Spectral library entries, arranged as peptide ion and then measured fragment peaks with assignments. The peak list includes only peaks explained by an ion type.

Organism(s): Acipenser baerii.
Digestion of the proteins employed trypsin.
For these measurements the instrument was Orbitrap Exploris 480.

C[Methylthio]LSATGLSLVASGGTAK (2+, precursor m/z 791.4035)
122.009 7 a(1)
147.111 9 y(1)
235.093 74 a(2)
263.088 38 b(2)
317.144 6 SATG internal
332.113 36 b(3)-H2O
350.119 14 b(3)
520.272 36 y(6)
591.310 59 y(7)
690.378 52 y(8)
803.462 35 y(9)
890.494 100 y(10)
1003.579 26 y(11)
1042.579 6 y(12)-H2O
1060.600 82 y(12)
1161.649 62 y(13)
1232.680 18 y(14)
1301.702 8 y(15)-H2O
1319.718 29 y(15)
Match confidence: confident, 99%

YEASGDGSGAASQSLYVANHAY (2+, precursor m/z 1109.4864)
110.069 23 H immonium
136.075 62 Y immonium
145.060 5 SG internal
159.077 8 AS internal
198.088 6 SQ-H2O internal
209.104 18 HA internal
216.098 6 SQ internal
252.109 12 NH internal
260.088 10 SGD internal
265.118 50 a(2)
293.113 93 b(2)
317.109 9 SGDG internal
323.146 29 ANH internal
331.125 19 ASGD internal
364.149 43 b(3)
390.177 50 y(3)
504.220 42 y(4)
558.223 21 y(5)-NH3
575.256 100 y(5)
674.327 68 y(6)
820.375 15 y(7)-NH3
837.390 87 y(7)
895.358 16 b(10)
948.385 10 b(11)-H2O
950.474 34 y(8)
1037.504 67 y(9)
1148.537 24 y(10)-NH3
1252.597 95 y(11)
1323.632 85 y(12)
1394.675 30 y(13)
1451.695 67 y(14)
1538.731 24 y(15)
1595.750 35 y(16)
1767.816 21 y(18)
Match confidence: confident, 99%

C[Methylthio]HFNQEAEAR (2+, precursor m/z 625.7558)
110.071 21 H immonium
120.081 4 F immonium
158.093 4 y(1)-NH3
175.119 15 y(1)
229.131 3 y(2)-NH3
246.156 16 y(2)
257.138 2 HF-CO internal
259.068 17 a(2)
285.133 3 HF internal
287.063 71 b(2)
434.132 11 b(3)
446.235 9 y(4)
575.277 8 y(5)
703.337 11 y(6)
817.385 47 y(7)
947.427 14 y(8)-NH3
964.448 100 y(8)
1101.507 18 y(9)
Match confidence: confident, 99%

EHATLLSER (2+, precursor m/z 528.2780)
102.055 2 a(1)
112.087 3 R-NH3 immonium
158.092 3 y(1)-NH3
173.091 1 AT internal
175.118 15 y(1)
181.108 1 HA-CO internal
201.123 4 LS internal
209.104 5 HA internal
239.114 7 a(2)
249.098 43 b(2)-H2O
267.111 37 b(2)
320.135 10 b(3)-H2O
338.146 10 b(3)
374.168 5 y(3)-NH3
391.193 9 y(3)
421.183 5 b(4)-H2O
454.754 4 y(8)-H2O++
504.277 16 y(4)
519.270 5 p-H2O++
617.362 19 y(5)
718.411 53 y(6)
771.441 10 y(7)-H2O
789.447 100 y(7)
Match confidence: confident, 99%